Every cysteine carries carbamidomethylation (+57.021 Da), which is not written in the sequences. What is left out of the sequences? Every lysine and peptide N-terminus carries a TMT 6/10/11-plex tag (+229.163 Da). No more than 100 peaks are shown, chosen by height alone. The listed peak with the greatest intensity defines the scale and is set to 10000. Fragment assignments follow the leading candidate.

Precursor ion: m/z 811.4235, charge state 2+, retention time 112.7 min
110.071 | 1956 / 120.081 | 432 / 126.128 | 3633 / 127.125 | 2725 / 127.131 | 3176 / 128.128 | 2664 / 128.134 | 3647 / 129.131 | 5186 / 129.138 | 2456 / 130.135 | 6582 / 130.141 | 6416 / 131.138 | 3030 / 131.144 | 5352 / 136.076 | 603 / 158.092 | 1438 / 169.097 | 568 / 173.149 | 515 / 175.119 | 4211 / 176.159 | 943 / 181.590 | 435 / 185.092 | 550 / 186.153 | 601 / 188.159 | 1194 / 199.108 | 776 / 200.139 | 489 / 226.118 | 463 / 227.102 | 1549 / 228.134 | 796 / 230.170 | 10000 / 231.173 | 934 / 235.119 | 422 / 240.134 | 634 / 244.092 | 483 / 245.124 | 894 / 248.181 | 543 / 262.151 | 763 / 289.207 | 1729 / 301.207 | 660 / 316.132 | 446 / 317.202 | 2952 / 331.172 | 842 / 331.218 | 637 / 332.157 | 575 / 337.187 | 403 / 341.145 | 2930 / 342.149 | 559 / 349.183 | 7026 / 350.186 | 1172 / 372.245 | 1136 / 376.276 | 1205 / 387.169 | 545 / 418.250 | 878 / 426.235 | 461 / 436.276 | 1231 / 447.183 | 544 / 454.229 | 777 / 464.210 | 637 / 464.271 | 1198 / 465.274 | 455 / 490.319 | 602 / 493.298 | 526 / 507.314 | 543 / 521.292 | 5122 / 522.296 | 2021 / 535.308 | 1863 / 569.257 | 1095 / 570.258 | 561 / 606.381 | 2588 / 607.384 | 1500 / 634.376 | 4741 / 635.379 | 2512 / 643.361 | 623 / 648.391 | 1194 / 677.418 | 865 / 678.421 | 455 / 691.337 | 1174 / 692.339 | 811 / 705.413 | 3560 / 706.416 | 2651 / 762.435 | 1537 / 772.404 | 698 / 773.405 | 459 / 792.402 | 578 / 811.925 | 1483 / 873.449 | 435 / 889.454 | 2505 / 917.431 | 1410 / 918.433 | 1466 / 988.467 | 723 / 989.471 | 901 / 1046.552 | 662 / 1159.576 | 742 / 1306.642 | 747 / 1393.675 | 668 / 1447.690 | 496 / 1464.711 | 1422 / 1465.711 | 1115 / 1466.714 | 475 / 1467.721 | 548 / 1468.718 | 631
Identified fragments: y1 175.119; y2 262.151; y3 349.183; y4 464.210; y6 691.337; y8 917.431; y9 988.467; b1 317.202; b2 464.271; b3 521.292; b4 634.376; b5 705.413; y1-NH3 158.092; y2-NH3 245.124; y3-H2O 331.172; y3-NH3 332.157; y4-NH3 447.183; a1 289.207; a2 436.276; a3 493.298; a4 606.381; a5 677.418; internal AP 169.097; internal PE-CO 199.108; internal NL-CO 200.139; internal PE 227.102; internal NL 228.134; internal EN 244.092; internal PEN 341.145; internal PENL 454.229; internal PENLD 569.257; Imm-F 120.081; whole tag 230.170; reporter ion 126.128; reporter ion 127.125; reporter ion 127.131; reporter ion 128.128; reporter ion 128.134; reporter ion 129.131; reporter ion 129.138; reporter ion 130.135; reporter ion 130.141; reporter ion 131.138; reporter ion 131.144; whole tag iso1 231.173; internal PEN iso1 342.149; y3 iso1 350.186; b2 iso1 465.274; b3 iso1 522.296; internal PENLD iso1 570.258; a4 iso1 607.384; b4 iso1 635.379; a5 iso1 678.421; y6 iso1 692.339; b5 iso1 706.416; y8 iso1 918.433; y9 iso1 989.471
Candidate sequences: {"SFGLAPENLDSSR": 0.99}
Modifications: only the fixed ones
Monoisotopic mass: 1620.8310 Da
Precursor error: +0.9 ppm
Cleavages seen: 10 of 12
Stretches of unproven order: P6-E7, N8-L9
Likely also present: AAYLNMSEDPSHPSMALNTR/3 at m/z 812.06, with b2 372.245; b3 535.308; b4 648.391; b5 762.435; y7 792.402; y8 889.454

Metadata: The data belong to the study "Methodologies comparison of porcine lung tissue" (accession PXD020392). Source organism: Sus scrofa domesticus. Lung proteins extracted by boiling in SDS/NP-40 lysis buffer, BCA and in-gel quantitation, TMT 11-plex labelling, peptide fractionation, Orbitrap LC-MS with MS2, SPS-MS3 or RTS-MS3 acquisition. Proteolysis was carried out with trypsin. The measurements used Orbitrap Fusion Lumos as the mass spectrometer and HCD for fragmentation.